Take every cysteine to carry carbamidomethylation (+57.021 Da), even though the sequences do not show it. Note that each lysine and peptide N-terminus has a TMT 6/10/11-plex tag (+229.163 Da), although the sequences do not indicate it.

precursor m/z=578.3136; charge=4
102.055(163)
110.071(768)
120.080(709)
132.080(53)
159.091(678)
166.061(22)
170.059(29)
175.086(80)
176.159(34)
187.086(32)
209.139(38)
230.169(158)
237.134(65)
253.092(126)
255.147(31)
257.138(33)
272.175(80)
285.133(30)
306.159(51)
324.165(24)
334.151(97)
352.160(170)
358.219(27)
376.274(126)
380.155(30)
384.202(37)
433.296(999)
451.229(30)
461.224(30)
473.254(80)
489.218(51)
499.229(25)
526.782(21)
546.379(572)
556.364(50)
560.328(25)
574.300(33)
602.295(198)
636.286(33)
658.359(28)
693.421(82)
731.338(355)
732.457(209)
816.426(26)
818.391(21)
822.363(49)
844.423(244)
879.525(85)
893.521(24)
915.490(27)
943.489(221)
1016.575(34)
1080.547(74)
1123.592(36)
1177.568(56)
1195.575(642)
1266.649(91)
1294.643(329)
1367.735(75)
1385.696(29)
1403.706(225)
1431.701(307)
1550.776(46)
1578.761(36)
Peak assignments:
| m/z | ion |
|---|---|
| 102.055 | imm E |
| 110.071 | imm H |
| 120.080 | imm F |
| 159.091 | imm W |
| 209.139 | int(VH-CO) |
| 230.169 | cleaved tag |
| 237.134 | int(VH) |
| 253.092 | int(HD) |
| 257.138 | int(HF-CO) |
| 285.133 | int(HF) |
| 306.159 | int(FW-CO) |
| 334.151 | int(FW) |
| 352.160 | int(VHD) |
| 358.219 | y4-NH3++ |
| 376.274 | y1+ |
| 384.202 | int(VHF) |
| 433.296 | y2+ |
| 451.229 | int(VHDV) |
| 473.254 | b2+ |
| 489.218 | int(HDVH) |
| 499.229 | int(DVHF) |
| 546.379 | y3+ |
| 574.300 | a3+ |
| 602.295 | b3+ |
| 731.338 | b4+ |
| 732.457 | y4+ |
| 816.426 | a5+ |
| 844.423 | b5+ |
| 879.525 | y5+ |
| 915.490 | a6+ |
| 943.489 | b6+ |
| 1016.575 | y6+ |
| 1080.547 | b7+ |
| 1177.568 | b8-H2O+ |
| 1195.575 | b8+ |
| 1266.649 | a9+ |
| 1294.643 | b9+ |
| 1367.735 | y9+ |
| 1403.706 | a10+ |
| 1431.701 | b10+ |
| 1550.776 | a11+ |
| 1578.761 | b11+ |
Peptide: ENEELVHDVHFWIGK
Assignment confidence: secure
Lower-ranked matches: n/a
Precursor mass error: +1.9 ppm | Cleavages seen: 13 of 14 | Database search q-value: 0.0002 | Organism: Nematostella vectensis | Measured neutral mass: 2309.225 Da | Order not shown by the fragments: E1-N2

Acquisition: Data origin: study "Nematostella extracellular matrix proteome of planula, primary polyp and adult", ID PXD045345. Origin (species): Nematostella vectensis. Sample conditions: material: decellularized mesoglea (extracellular matrix). Proteolysis: trypsin. Spectrometer: Q Exactive.